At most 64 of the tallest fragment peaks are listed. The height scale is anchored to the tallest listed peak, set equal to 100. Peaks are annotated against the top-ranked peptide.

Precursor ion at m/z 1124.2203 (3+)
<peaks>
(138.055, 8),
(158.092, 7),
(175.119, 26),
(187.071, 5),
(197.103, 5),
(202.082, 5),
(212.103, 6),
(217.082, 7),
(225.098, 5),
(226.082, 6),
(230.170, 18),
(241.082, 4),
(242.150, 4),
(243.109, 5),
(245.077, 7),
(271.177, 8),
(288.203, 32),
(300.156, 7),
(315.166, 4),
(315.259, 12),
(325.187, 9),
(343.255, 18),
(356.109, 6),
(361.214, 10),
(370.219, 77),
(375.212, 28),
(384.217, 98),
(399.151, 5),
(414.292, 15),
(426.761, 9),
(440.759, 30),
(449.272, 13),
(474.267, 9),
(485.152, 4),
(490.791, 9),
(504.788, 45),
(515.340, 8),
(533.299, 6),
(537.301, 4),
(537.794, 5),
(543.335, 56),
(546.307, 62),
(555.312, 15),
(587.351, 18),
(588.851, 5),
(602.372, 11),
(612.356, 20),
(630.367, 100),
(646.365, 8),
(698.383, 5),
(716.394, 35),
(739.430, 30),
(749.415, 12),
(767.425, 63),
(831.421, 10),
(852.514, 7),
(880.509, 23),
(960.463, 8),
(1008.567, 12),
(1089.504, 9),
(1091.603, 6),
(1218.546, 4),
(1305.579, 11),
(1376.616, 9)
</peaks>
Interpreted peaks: 175.119 y1 +R, 288.203 y2 +L, 474.267 y4 +GE, 587.351 y5 +L, 716.394 y6 +E, 831.421 y7 +D, 960.463 y8 +E, 1089.504 y9 +E, 1218.546 y10 +E, 1305.579 y11 +S, 1376.616 y12 +A, 343.255 b1 +(tmt)-I, 414.292 b2 +A, 543.335 b3 +E, 630.367 b4 +S, 767.425 b5 +H, 384.217 b5 2+, 880.509 b6 +L, 440.759 b6 2+, 1008.567 b7 +Q, 504.788 b7 2+, 555.312 b8 2+ +T, 158.092 y1-NH3, 271.177 y2-NH3, 698.383 y6-H2O, 612.356 b4-H2O, 749.415 b5-H2O, 375.212 b5-H2O 2+, 1091.603 b8-H2O, 546.307 b8-H2O 2+, 646.365 b10-H2O 2+, 315.259 a1, 515.340 a3, 602.372 a4, 739.430 a5, 852.514 a6, 187.071 int. GE, 197.103 int. SH-CO, 202.082 int. SN, 217.082 int. ES, 225.098 int. SH, 242.150 int. LQ, 243.109 int. NQ, 245.077 int. ED, 300.156 int. ELG, 315.166 int. ISN, 230.170 intact tag
Candidates: {"(tmt)-IAESHLQTISNLSENQASEEEDELGELR": "almost certain, 99%"}
Calculated monoisotopic mass: 3369.6375 Da; Error: +0.5 ppm; Explained intensity: 83%; Precursor neutral mass: 3369.639 Da

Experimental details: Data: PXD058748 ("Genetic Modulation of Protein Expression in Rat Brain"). The sample analysed here came from Rattus norvegicus. Conditions of this sample: material: whole brain. Protease used: trypsin. Spectra were recorded on Orbitrap Fusion using HCD fragmentation.